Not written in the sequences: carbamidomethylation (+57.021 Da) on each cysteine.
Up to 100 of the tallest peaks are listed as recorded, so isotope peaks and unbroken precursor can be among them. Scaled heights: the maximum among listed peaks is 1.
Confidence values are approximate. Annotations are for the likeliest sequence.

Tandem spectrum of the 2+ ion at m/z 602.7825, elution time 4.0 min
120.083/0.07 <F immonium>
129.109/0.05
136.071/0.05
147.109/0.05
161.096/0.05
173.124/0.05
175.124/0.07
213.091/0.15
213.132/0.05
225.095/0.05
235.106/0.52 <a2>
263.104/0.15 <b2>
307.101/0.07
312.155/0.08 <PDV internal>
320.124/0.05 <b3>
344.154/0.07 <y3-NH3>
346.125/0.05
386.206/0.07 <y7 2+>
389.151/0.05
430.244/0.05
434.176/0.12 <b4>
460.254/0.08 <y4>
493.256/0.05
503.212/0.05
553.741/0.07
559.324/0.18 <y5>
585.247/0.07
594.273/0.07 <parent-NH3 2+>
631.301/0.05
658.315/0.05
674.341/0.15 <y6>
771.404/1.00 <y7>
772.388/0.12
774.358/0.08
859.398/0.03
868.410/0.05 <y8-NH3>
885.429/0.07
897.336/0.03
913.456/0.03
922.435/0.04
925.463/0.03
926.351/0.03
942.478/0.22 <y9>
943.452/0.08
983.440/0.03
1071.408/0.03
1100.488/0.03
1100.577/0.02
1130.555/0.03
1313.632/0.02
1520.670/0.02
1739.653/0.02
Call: DFGNPDVVADR (very high, 99%)
Modifications: none; Chemical formula: C51H77N15O19; Cleavages seen: 6 of 10; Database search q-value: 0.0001; Neutral mass: 1203.550 Da; Order not fixed by the main ion series: D1-F2, V8-R11

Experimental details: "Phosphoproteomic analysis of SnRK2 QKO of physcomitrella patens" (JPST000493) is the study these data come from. Proteins were cut into peptides with trypsin. Measurements were performed with TripleTOF 5600 as the instrument.